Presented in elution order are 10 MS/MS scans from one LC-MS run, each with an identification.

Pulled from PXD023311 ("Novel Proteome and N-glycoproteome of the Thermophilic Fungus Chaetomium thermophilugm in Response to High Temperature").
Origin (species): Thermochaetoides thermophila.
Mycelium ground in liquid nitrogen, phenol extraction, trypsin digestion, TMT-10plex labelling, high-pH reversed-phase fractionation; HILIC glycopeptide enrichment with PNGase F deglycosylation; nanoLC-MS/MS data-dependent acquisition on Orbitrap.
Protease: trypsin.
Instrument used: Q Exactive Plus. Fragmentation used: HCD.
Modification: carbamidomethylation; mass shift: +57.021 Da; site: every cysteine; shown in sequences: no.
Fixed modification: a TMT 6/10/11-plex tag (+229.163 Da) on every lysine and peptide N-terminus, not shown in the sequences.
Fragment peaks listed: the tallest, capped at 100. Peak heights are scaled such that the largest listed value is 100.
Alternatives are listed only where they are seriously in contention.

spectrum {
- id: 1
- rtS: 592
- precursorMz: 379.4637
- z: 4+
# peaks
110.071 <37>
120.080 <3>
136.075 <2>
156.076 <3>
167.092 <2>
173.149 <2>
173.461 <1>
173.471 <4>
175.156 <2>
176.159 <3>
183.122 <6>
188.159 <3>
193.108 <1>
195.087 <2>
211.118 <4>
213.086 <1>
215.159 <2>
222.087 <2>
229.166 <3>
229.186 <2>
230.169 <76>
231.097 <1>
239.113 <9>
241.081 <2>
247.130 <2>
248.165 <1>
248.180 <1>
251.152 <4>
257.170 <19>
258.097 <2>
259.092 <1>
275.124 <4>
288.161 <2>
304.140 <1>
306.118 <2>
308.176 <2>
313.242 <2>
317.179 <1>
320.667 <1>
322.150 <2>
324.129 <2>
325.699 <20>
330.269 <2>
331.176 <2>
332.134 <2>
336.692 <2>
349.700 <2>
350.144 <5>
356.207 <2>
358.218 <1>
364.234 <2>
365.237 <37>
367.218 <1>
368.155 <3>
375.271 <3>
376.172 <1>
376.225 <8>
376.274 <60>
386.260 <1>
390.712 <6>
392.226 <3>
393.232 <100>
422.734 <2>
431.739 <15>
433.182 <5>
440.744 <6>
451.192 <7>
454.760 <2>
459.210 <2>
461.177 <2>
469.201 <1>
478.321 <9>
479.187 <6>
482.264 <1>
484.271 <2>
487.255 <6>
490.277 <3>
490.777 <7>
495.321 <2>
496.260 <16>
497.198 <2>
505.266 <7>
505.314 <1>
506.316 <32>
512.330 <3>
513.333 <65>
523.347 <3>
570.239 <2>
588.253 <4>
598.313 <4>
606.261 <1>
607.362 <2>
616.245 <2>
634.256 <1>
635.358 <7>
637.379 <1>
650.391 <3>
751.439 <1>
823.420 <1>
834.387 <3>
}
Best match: YLEETHHK
Probability: 0.99
Peak assignments:
y(1) +K 376.274
y(2) +H 513.333
y(2)^2+ 257.170
y(3) +H 650.391
y(3)^2+ 325.699
y(4) +T 751.439
y(4)^2+ 376.225
y(4)^3+ 251.152
y(5)^2+ +E 440.744
y(6)^2+ +E 505.266
b(1) +Y 393.232
b(2) +L 506.316
b(3) +E 635.358
y(2)-H2O 495.321
y(4)-H2O^2+ 367.218
y(5)-H2O^2+ 431.739
y(6)-H2O^2+ 496.260
a(1) 365.237
a(2) 478.321
a(3) 607.362
int TH-CO 211.118
int ET-H2O 213.086
int ET 231.097
int TH 239.113
int EE-H2O 241.081
int HH-CO 247.130
int EE 259.092
int HH 275.124
int ETH-H2O 350.144
int ETH 368.155
int THH 376.172
int EETH 497.198
imm. H 110.071
imm. Y 136.075
whole tag 230.169

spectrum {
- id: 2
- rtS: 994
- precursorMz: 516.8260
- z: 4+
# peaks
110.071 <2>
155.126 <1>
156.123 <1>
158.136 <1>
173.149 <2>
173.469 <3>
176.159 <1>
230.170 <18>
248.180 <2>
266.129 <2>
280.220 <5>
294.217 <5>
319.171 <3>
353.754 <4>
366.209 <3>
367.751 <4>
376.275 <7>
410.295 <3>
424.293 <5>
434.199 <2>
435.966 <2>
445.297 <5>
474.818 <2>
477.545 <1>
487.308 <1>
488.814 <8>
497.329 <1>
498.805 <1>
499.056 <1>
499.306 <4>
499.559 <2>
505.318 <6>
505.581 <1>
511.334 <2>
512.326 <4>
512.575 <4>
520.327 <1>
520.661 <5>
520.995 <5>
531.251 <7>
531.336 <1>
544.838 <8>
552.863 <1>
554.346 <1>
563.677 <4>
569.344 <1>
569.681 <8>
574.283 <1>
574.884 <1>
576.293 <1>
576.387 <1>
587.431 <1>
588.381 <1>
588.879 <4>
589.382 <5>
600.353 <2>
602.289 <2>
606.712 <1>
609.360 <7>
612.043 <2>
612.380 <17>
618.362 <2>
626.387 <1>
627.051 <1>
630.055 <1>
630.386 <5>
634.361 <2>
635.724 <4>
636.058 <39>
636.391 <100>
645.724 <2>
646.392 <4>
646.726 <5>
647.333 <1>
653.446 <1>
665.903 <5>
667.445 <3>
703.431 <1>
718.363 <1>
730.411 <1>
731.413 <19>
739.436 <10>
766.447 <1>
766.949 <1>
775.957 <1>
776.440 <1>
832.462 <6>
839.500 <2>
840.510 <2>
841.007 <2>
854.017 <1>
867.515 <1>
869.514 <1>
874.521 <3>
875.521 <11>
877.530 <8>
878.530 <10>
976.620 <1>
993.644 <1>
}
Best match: KFLEKPEEK
Probability: 0.99
Peak assignments:
y(1) +K 376.275
y(2) +E 505.318
y(3) +E 634.361
y(4) +P 731.413
y(4)^2+ 366.209
y(5)^2+ +K 544.838
y(6)^2+ +E 609.360
y(7)^2+ +L 665.903
y(8)^2+ +F 739.436
b(1) +K 587.431
b(1)^2+ 294.217
b(2)^2+ +F 367.751
b(3)^2+ +L 424.293
b(4) +E 976.620
b(4)^2+ 488.814
b(5)^2+ +K 667.445
b(5)^3+ 445.297
b(7)^3+ +PE 520.661
b(8)^3+ +E 563.677
y(2)-H2O 487.308
y(6)-H2O^2+ 600.353
parent-H2O^4+ 512.326
parent-NH3^4+ 512.575
whole tag 230.170
b(7)^3+ 13C 520.995

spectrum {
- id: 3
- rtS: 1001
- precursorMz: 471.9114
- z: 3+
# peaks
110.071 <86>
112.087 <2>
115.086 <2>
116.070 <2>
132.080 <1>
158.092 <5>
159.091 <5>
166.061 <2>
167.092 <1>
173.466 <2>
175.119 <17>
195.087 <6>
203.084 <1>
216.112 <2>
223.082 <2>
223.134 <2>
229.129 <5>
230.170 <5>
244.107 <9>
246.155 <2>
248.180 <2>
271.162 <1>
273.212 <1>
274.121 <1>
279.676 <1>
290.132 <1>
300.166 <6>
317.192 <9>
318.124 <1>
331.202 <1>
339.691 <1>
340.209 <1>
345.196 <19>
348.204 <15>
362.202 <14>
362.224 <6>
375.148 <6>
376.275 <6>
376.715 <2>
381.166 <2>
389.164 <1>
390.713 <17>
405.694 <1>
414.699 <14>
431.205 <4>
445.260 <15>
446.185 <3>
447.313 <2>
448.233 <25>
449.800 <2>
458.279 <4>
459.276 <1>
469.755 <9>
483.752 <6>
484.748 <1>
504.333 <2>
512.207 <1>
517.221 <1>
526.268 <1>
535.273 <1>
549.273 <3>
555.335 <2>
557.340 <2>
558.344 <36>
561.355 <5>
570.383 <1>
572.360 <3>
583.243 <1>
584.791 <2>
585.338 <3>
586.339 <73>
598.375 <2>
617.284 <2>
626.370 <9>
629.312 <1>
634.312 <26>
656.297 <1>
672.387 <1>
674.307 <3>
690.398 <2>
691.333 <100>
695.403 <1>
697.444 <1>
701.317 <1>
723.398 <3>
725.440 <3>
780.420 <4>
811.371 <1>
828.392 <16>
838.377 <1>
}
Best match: DQIHGWMAAR
Probability: 0.98
Peak assignments:
y(1) +R 175.119
y(2) +A 246.155
y(3) +A 317.192
y(4) +M 448.233
y(5) +W 634.312
y(6) +G 691.333
y(7) +H 828.392
y(7)^2+ 414.699
y(9)^2+ +QI 535.273
b(1) +D 345.196
b(3) +QI 586.339
b(4) +H 723.398
b(4)^2+ 362.202
b(5) +G 780.420
b(5)^2+ 390.713
b(6)^2+ +W 483.752
b(7)^2+ +M 549.273
b(8)^2+ +A 584.791
y(1)-NH3 158.092
y(2)-NH3 229.129
y(3)-NH3 300.166
y(4)-NH3 431.205
y(5)-NH3 617.284
y(6)-NH3 674.307
y(7)-NH3 811.371
a(2) 445.260
a(3) 558.344
a(4) 695.403
int HG-CO 167.092
int HG 195.087
int MA 203.084
int GW-CO 216.112
int GW 244.107
int MAA 274.121
int WM-CO 290.132
int WM 318.124
int GWM 375.148
int HGW 381.166
int WMA 389.164
int GWMA 446.185
int HGWM 512.207
imm. H 110.071
imm. R-NH3 112.087
imm. W 159.091
whole tag 230.170

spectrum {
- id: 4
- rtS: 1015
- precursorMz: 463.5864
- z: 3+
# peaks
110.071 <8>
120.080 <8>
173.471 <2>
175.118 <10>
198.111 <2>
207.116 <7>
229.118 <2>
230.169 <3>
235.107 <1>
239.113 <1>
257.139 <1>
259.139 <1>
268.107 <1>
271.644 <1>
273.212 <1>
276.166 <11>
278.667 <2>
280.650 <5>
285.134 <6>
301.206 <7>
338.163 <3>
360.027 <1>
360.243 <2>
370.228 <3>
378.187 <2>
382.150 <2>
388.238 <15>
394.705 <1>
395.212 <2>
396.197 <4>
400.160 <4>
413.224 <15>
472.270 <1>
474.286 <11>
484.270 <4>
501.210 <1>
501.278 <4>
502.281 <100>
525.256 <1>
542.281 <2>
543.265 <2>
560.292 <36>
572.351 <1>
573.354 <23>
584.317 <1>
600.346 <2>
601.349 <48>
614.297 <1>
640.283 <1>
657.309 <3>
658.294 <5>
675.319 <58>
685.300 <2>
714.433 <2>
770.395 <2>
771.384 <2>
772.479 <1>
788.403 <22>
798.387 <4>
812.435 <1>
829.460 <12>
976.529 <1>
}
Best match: ASNVLDFHTR
Probability: 0.99
Peak assignments:
y(1) +R 175.118
y(2) +T 276.166
y(3) +H 413.224
y(3)^2+ 207.116
y(4) +F 560.292
y(4)^2+ 280.650
y(5) +D 675.319
y(5)^2+ 338.163
y(6) +L 788.403
y(6)^2+ 394.705
b(1) +A 301.206
b(2) +S 388.238
b(3) +N 502.281
b(4) +V 601.349
b(5) +L 714.433
b(6) +D 829.460
b(7) +F 976.529
y(2)-NH3 259.139
y(3)-H2O 395.212
y(3)-NH3 396.197
y(3)-H2O^2+ 198.111
y(4)-H2O 542.281
y(4)-NH3 543.265
y(4)-H2O^2+ 271.644
y(5)-H2O 657.309
y(5)-NH3 658.294
y(6)-H2O 770.395
b(2)-H2O 370.228
b(3)-H2O 484.270
b(4)-NH3 584.317
b(6)-NH3 812.435
a(1) 273.212
a(2) 360.243
a(3) 474.286
a(4) 573.354
int LD 229.118
int HT 239.113
int FH-CO 257.139
int FH 285.134
int DFH 400.160
int DFHT 501.210
imm. H 110.071
imm. F 120.080
whole tag 230.169

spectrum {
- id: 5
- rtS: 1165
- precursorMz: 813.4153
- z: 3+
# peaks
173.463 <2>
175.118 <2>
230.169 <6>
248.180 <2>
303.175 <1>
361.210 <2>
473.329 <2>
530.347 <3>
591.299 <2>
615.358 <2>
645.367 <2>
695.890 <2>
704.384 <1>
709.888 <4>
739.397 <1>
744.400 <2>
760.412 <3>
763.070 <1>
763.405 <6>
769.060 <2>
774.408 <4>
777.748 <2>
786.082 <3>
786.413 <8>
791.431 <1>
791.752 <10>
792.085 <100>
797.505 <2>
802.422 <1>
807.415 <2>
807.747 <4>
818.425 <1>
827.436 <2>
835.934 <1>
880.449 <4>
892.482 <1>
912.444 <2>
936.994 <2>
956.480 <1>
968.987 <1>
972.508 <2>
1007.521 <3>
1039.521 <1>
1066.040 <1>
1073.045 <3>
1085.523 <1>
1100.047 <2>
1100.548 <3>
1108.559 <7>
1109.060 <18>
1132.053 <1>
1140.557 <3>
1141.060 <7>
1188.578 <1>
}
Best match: MTEINNKEEM[Oxidation]ELAQAGR
Probability: 0.90
Peak assignments:
y(1) +R 175.118
y(3) +AG 303.175
y(6) +LAQ 615.358
y(7) +E 744.400
y(16)^2+ 1039.521
b(1) +M 361.210
b(3) +TE 591.299
b(4) +I 704.384
b(5) +N 818.425
b(7)^2+ +NK 645.367
b(8)^2+ +E 709.888
b(9)^2+ +E 774.408
b(11)^2+ +M[Oxidation]E 912.444
b(12)^2+ +L 968.987
y(8)-CH4SO 827.436
y(9)-CH4SO 956.480
y(10)-CH4SO 1085.523
y(16)-CH4SO^2+ 1007.521
parent-CH4SO^3+ 792.085
parent-H2O^3+ 807.415
parent-NH3^3+ 807.747
whole tag 230.169

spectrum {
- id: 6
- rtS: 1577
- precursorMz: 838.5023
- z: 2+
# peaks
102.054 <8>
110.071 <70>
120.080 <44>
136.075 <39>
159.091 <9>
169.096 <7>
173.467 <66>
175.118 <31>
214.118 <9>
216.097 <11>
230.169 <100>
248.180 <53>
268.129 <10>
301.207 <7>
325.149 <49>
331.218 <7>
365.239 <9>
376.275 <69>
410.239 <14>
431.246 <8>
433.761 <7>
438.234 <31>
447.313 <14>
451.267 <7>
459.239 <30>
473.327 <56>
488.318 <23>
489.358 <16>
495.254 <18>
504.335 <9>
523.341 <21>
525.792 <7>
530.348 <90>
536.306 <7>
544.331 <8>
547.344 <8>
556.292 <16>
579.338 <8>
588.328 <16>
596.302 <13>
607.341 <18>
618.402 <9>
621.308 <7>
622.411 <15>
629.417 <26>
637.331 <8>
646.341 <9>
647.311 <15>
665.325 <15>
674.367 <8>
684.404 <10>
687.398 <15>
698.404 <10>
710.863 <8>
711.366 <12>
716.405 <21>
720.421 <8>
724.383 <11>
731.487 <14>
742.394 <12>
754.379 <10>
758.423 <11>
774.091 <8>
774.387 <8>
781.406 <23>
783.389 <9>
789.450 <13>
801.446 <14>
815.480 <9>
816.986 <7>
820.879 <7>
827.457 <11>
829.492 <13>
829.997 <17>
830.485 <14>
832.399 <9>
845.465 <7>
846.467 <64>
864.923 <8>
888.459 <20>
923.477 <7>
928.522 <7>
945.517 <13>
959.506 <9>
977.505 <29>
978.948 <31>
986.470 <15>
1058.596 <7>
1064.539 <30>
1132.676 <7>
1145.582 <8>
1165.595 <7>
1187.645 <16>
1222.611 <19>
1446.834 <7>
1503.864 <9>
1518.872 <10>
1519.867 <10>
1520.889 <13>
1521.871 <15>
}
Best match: SNLSNTVLELK
Probability: 0.90
Peak assignments:
y(1) +K 376.275
y(2) +L 489.358
y(3) +E 618.402
y(4) +L 731.487
y(8) 1132.676
b(2) +SN 431.246
b(3) +L 544.331
b(7) 945.517
b(8) +L 1058.596
b(9) +E 1187.645
parent-H2O^2+ 829.492
parent-NH3^2+ 829.997
imm. E 102.054
whole tag 230.169

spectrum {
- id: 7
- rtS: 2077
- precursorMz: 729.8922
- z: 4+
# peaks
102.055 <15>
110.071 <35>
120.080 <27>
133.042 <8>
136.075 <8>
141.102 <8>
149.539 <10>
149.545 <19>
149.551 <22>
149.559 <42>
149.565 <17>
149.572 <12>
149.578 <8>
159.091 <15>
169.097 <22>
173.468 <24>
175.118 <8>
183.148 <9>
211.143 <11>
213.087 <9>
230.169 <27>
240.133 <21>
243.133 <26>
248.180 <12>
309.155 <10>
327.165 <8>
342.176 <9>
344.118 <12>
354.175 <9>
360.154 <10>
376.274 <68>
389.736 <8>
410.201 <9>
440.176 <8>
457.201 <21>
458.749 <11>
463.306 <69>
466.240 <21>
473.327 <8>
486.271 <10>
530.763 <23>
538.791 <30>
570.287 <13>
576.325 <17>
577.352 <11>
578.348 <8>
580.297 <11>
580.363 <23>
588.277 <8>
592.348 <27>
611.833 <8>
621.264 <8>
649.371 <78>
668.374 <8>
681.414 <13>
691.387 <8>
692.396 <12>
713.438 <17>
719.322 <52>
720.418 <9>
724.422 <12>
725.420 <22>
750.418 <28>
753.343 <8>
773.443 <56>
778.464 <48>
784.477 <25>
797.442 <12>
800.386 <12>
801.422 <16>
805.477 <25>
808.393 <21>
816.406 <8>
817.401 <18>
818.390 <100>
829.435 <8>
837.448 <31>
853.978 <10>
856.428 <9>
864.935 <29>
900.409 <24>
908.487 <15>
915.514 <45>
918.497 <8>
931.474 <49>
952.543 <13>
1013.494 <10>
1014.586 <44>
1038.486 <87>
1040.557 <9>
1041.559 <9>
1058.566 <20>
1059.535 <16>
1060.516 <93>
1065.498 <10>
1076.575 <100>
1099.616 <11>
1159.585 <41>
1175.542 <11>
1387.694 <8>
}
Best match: VCNDVLEVLDNNLIPAASTGESK
Probability: 0.90
Peak assignments:
y(1) +K 376.274
y(2) +S 463.306
y(3) +E 592.348
y(4) +G 649.371
y(5) +T 750.418
y(6) +S 837.448
y(7) +A 908.487
y(9) +PA 1076.575
y(9)^2+ 538.791
b(5) 817.401
b(7) +LE 1059.535
y(9)-H2O 1058.566
y(18)-H2O^2+ 1041.559
b(5)-NH3 800.386
int PAA 240.133
int PAAS 327.165
int NNL 342.176
int DNN 344.118
int LDNN 457.201
imm. E 102.055
imm. C(cam) 133.042
whole tag 230.169

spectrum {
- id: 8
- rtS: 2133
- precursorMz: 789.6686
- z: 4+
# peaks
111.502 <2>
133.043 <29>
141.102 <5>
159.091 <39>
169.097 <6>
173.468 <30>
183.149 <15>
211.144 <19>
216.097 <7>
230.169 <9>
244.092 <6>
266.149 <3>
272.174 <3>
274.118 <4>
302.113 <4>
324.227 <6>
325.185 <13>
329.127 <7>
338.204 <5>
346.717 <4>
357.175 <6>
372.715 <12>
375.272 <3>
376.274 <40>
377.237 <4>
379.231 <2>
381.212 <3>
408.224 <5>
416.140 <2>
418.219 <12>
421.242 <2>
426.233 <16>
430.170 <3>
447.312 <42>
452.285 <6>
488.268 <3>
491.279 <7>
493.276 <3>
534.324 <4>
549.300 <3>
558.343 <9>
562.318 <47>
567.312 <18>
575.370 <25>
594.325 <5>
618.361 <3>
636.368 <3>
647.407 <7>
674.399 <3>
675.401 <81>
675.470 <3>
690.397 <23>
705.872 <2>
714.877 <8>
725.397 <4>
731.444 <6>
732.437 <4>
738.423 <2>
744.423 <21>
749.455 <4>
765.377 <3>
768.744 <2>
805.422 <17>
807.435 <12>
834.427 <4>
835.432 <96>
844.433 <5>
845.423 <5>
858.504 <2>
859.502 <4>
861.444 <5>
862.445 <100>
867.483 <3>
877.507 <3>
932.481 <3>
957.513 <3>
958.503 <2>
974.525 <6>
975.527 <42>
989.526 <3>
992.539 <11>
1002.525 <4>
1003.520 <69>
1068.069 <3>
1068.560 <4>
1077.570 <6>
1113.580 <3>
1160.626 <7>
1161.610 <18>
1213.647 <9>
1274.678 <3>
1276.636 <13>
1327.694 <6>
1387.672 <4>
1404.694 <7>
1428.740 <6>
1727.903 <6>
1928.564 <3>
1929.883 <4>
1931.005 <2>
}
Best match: FNALCPAPLNTPLLQDWLGDDQAK
Probability: 0.99
Peak assignments:
y(1) +K 376.274
y(2) +A 447.312
y(3) +Q 575.370
y(4) +D 690.397
y(5) +D 805.422
y(6) +G 862.445
y(7) +L 975.527
y(7)^2+ 488.268
y(8) +W 1161.610
y(9) +D 1276.636
y(10) +Q 1404.694
y(13) +PLL 1727.903
b(1) +F 377.237
b(2) +N 491.279
b(3) +A 562.318
b(4) +L 675.401
b(5) +C 835.432
b(6) +P 932.481
b(7) +A 1003.520
b(9) +PL 1213.647
b(10) +N 1327.694
b(11) +T 1428.740
y(3)-NH3 558.343
y(6)-H2O 844.433
y(6)-NH3 845.423
y(7)-H2O 957.513
y(7)-NH3 958.503
y(10)-NH3 1387.672
y(17)-H2O^2+ 1068.069
y(17)-NH3^2+ 1068.560
a(3) 534.324
a(4) 647.407
a(5) 807.435
int PA-CO 141.102
int PA 169.097
int PL-CO 183.149
int PL 211.144
int NT 216.097
int QD 244.092
int PAP 266.149
int DW-CO 274.118
int DW 302.113
int PLL 324.227
int PLN 325.185
int CPA 329.127
int LQD 357.175
int PAPL 379.231
int GDDQ 416.140
int PLNT 426.233
int QDW 430.170
int PLLQ 452.285
int PAPLN 493.276
int PLLQD 567.312
int PAPLNT 594.325
int PLNTPL 636.368
imm. C(cam) 133.043
imm. W 159.091
whole tag 230.169

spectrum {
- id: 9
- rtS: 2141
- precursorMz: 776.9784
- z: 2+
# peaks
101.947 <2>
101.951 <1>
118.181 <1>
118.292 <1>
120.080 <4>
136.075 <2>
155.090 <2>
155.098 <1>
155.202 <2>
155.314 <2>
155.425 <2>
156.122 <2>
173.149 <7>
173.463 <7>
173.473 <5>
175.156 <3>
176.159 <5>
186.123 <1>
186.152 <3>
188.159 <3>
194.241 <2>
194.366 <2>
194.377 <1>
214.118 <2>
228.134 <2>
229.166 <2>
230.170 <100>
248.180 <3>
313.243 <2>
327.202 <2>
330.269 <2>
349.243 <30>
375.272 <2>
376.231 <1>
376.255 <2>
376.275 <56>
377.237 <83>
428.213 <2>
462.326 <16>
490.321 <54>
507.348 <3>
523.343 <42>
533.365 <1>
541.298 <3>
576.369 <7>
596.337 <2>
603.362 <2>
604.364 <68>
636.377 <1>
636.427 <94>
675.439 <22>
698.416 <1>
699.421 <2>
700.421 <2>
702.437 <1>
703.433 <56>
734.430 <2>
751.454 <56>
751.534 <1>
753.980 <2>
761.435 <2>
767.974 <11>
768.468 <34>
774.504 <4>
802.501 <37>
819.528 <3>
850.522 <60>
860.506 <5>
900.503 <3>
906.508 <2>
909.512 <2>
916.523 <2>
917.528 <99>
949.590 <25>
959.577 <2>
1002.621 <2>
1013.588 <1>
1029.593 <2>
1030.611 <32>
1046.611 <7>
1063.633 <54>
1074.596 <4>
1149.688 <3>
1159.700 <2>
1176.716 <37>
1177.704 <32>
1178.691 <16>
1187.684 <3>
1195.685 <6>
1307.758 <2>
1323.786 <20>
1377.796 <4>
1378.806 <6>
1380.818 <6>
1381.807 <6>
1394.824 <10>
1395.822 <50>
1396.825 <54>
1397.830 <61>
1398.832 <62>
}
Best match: FINVVDLFK
Probability: 0.99
Peak assignments:
y(1) +K 376.275
y(2) +F 523.343
y(3) +L 636.427
y(4) +D 751.454
y(4)^2+ 376.231
y(5) +V 850.522
y(6) +V 949.590
y(7) +N 1063.633
y(8) +I 1176.716
b(1) +F 377.237
b(2) +I 490.321
b(3) +N 604.364
b(4) +V 703.433
b(5) +V 802.501
b(6) +D 917.528
b(7) +L 1030.611
y(4)-NH3 734.430
y(7)-NH3 1046.611
y(8)-NH3 1159.700
b(6)-NH3 900.503
b(7)-NH3 1013.588
a(1) 349.243
a(2) 462.326
a(3) 576.369
a(4) 675.439
a(5) 774.504
a(7) 1002.621
parent-H2O^2+ 767.974
parent-NH3^2+ 768.468
int NV-CO 186.123
int NV 214.118
int IN 228.134
int INV 327.202
int NVVD 428.213
imm. F 120.080
whole tag 230.170

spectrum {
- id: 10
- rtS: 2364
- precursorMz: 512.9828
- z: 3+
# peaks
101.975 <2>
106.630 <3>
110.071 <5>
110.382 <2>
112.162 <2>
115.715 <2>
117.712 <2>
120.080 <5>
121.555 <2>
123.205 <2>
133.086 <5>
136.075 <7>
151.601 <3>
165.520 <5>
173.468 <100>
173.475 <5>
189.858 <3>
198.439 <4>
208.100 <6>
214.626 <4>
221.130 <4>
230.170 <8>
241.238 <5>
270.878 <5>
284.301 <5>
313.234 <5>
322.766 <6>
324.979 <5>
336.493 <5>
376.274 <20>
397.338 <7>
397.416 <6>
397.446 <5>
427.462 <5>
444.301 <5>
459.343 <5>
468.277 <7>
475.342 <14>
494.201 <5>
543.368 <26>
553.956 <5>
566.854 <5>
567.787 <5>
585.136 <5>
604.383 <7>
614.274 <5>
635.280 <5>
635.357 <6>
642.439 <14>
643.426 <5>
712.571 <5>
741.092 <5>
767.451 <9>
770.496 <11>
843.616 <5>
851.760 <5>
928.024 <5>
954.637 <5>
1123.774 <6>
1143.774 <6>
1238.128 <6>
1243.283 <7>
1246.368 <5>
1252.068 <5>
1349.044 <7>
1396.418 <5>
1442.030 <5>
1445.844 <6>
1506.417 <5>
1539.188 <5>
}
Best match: TLVVQYEVK
Probability: 0.99
Peak assignments:
y(1) +K 376.274
y(2) +V 475.342
y(3) +E 604.383
y(4) +Y 767.451
b(2) +TL 444.301
b(3) +V 543.368
b(4) +V 642.439
b(5) +Q 770.496
imm. Y 136.075
whole tag 230.170